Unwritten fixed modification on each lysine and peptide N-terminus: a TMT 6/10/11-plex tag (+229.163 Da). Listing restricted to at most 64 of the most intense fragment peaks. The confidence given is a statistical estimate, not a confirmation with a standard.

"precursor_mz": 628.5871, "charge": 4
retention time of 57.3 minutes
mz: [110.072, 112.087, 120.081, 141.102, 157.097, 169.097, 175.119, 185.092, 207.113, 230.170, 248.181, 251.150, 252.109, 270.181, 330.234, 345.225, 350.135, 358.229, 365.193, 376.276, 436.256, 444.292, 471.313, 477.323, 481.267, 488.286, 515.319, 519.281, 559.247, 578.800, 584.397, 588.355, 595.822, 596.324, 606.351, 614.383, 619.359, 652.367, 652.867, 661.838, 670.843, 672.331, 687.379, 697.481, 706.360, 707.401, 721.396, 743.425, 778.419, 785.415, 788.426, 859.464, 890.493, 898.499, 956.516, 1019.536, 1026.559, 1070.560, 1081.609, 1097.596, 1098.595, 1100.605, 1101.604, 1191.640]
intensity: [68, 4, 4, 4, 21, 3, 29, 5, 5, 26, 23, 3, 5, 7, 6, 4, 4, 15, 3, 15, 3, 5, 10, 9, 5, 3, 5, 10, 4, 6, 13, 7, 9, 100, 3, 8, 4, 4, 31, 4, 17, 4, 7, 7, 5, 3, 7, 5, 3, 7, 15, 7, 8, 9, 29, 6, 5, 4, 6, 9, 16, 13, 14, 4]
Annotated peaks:
ion	m/z
y_1	175.119
y_3	345.225
y_4	444.292
y_6	687.379
y_7	788.426
y_8	859.464
y_9	956.516
y_10	1070.560
b_4^2	488.286
b_6	1191.640
b_6^2	596.324
b_7^2	652.867
b_8^2	721.396
b_8^3	481.267
b_9^2	778.419
b_9^3	519.281
internal-PA-28	141.102
internal-PA	169.097
internal-IH	251.150
internal-HN	252.109
internal-VIG	270.181
internal-IHN	365.193
imm. H	110.072
imm. R-17	112.087
cleaved tag	230.170
Best hit: SDKWTDIHNPATNEVIGR (0.99)
Elemental formula: C104[13C]8H177N29[15N]2O34 | Mass error: -3.6 ppm | Cleavages seen: 11 of 17 | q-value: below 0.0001 | Protein match: Methylmalonate-semialdehyde/malonate-semialdehyde dehydrogenase [acylating], mitochondrial (ALDH6A1, A0A3Q2KSA1) | Location: 53-70

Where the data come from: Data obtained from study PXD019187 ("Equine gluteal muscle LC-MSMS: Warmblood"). The sample analysed here came from Equus caballus. The sample: strain: Warmblood; material: gluteus medius muscle; mixed groups: myofibrillar myopathy and control horses in one TMT10 set; extract: RIPA buffer protein extract, tryptic peptides. Proteins were digested with trypsin. Data were collected on Q Exactive HF.